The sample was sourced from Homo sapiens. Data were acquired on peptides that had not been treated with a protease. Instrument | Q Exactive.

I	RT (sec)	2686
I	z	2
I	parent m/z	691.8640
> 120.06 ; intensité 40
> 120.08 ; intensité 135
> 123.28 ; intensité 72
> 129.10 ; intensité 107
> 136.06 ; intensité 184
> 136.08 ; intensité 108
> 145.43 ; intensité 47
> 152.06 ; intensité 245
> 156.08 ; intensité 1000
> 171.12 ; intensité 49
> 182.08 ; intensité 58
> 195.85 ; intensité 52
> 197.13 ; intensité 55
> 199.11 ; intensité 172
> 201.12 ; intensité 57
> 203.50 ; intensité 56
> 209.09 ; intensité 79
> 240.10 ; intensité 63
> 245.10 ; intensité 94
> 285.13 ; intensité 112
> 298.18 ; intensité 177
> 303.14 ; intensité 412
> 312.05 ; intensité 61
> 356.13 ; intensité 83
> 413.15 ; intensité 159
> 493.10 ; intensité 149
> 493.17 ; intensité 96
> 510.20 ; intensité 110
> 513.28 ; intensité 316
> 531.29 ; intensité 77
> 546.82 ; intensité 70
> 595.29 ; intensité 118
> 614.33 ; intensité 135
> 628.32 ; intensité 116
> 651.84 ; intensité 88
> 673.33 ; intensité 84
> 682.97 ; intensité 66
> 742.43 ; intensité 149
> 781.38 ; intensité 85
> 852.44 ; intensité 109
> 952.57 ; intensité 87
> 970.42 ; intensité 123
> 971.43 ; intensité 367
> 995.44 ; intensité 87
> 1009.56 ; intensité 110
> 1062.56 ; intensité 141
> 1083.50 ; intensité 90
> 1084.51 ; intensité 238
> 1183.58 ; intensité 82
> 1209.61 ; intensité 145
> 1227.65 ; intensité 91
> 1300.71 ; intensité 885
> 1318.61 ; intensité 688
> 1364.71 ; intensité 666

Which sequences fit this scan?
1) EPM[Oxidation]GPLKTPLFH (high, 99%)

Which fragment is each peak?
120.08	imm F
156.08	y1
199.11	a2
209.09	b2-H2O
285.13	y2-H2O
303.14	y2
356.13	b3-H2O
413.15	b4-H2O
510.20	b5-H2O
513.28	y4
614.33	y5
742.43	y6
852.44	b8-H2O
952.57	y8
1009.56	y9
1062.56	b10-H2O
1209.61	b11-H2O
1227.65	b11

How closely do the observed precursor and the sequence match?
Theoretical m/z = 691.8605, thus error = +5.1 ppm.